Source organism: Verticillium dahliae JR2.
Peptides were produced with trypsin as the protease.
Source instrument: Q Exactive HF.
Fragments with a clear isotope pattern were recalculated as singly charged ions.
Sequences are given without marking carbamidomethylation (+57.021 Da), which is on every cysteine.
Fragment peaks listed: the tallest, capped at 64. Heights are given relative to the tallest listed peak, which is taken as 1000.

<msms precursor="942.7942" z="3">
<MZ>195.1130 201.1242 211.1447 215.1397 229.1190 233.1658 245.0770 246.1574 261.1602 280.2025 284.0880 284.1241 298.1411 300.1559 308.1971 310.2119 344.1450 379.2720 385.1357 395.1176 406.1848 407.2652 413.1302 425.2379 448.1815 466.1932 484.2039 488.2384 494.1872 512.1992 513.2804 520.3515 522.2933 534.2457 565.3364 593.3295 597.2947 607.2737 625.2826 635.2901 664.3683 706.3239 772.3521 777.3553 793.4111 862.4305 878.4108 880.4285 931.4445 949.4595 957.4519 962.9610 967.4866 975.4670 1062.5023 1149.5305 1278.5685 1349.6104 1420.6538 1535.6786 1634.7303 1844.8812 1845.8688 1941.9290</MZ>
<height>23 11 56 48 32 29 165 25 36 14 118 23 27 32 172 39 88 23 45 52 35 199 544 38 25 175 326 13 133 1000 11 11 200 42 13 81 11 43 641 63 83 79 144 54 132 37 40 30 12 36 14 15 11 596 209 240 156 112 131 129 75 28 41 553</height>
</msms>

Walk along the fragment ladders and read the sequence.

The uncharged mass of the precursor at m/z 942.7942 (3+) is 2825.361 Da.

Series: y; read from: C-terminus; start: water plus a proton (19.018):
y2 246.1574: +227.1396 = a gap (could be A + R, or L/I + N, or Q + V, in either order)
y3 406.1848: +160.0274 = C(+57.02)
y4 534.2457: +128.0609 = Q
y5 635.2901: +101.0444 = T
y6 706.3239: +71.0338 = A
y8 878.4108: +172.0869 = a gap (could be A + T, in either order)
y9 975.4670: +97.0562 = P
y10 1062.5023: +87.0353 = S
y11 1149.5305: +87.0282 = S
y12 1278.5685: +129.0380 = E
y13 1349.6104: +71.0419 = A
y14 1420.6538: +71.0434 = A
y15 1535.6786: +115.0248 = D
y16 1634.7303: +99.0517 = V
y18 1844.8812: +210.1509 = a gap (could be L/I + P, in either order)
y19 1941.9290: +97.0478 = P
Mass difference, last y ion to MH+: 884.44 = a gap that this step does not resolve

b ladder (N-terminus first), start = proton (1.007):
b? 284.0880: +283.0807 = a gap that this step does not resolve
b? 413.1302: +129.0422 = E
b? 512.1992: +99.0690 = V
b? 625.2826: +113.0834 = L/I
b? 772.3521: +147.0695 = F

b 772.3521 plus y 1941.9290 differs from the neutral mass plus two protons by 113.09 = L/I

These steps get as far as [283.0807]EVLFLP[210.1509]VDAAESSP[172.0869]ATQC[227.1396], leaving the gaps open. L stands for leucine or isoleucine, which have the same mass.

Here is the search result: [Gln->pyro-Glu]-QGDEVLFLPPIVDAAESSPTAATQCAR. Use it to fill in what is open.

- [Gln->pyro-Glu]-QGD: calculated 283.080, observed 283.0807
- PI: calculated 210.137, observed 210.1509
- TA: calculated 172.085, observed 172.0869
- AR: calculated 227.138, observed 227.1396
Peptide mass: 2825.354 Da (calculated).

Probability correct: 0.99
Fragment annotation: y2 246.16 | y3 406.18 | y4 534.25 | y5 635.29 | y6 706.32 | y8 878.41 | y9 975.47 | y9^2 488.24 | y10 1062.50 | y11 1149.53 | y12 1278.57 | y13 1349.61 | y14 1420.65 | y15 1535.68 | y16 1634.73 | y18 1844.88 | y19 1941.93 | b3 284.09 | b4 413.13 | b5 512.20 | b6 625.28 | b7 772.35 | y9-H2O 957.45 | y19-NH3^2 962.96 | b4-H2O 395.12 | b5-H2O 494.19 | b6-H2O 607.27 | a4 385.14 | a5 484.20 | int(PP) 195.11 | int(EV-CO) 201.12 | int(LP) 211.14 | int(EV) 229.12 | int(LF-CO) 233.17 | int(DE) 245.08 | int(LF) 261.16 | int(LPP) 308.20 | int(PIV) 310.21 | int(DEV) 344.15 | int(PPIV) 407.27 | int(PIVD) 425.24 | int(PPIVD) 522.29 | int(PPIVDA) 593.33